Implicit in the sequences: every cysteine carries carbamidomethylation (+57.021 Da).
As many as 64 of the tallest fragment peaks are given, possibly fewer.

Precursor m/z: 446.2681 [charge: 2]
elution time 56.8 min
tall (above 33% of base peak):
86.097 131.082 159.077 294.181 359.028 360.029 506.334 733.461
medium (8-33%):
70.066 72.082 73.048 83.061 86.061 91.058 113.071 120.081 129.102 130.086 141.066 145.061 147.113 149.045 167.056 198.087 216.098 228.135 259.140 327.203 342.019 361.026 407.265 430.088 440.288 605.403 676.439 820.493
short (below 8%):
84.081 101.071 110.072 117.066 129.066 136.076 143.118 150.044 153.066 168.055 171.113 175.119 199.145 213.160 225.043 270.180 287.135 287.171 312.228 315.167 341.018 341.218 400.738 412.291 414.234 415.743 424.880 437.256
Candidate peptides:
  ASGAVVLFK [confident]
PTMs: none; Theoretical neutral mass: 890.5226 Da; Intensity explained: 63%; Backbone bonds with an ion: 8 of 8; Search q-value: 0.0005; Source protein: Bifunctional NAD(P)H-hydrate repair enzyme (nnrD, A0A3G8M5Z7); Protein positions: 414-422; Order not shown by the fragments: none
Fragment matches: Imm-V 72.082, Imm-K-NH3 84.081, Imm-L/I 86.097, internal GA-CO 101.071, internal SG-CO 117.066, Imm-F 120.081, internal GA 129.066, y1-H2O 129.102, y1-NH3 130.086, a2 131.082, b2-H2O 141.066, internal AV-CO 143.118, internal SG 145.061, y1 147.113, b2 159.077, internal AV 171.113, b3-H2O 198.087, internal VV 199.145, internal VL 213.160, b3 216.098, internal GAV 228.135, a4 259.140, internal AVV 270.180, b4 287.135, y2 294.181, internal VVL 312.228, internal SGAV 315.167, internal GAVV 327.203, y3 407.265, y4 506.334, y5 605.403, y6 676.439, y7 733.461, y8 820.493

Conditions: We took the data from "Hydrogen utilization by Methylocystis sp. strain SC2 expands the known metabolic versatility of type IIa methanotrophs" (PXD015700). The sample derives from Methylocystis hydrogenophila. The study tests whether the type IIa methanotroph Methylocystis sp. strain SC2 can use hydrogen together with methane to raise biomass and protein yield. Cultures were grown at different CH4/O2 ratios with or without added H2, and their proteomes were compared by label-free proteomics. Recorded for this sample: strain: SC2; material: cells. Proteins were subjected to digestion with trypsin. Instrument: Q Exactive.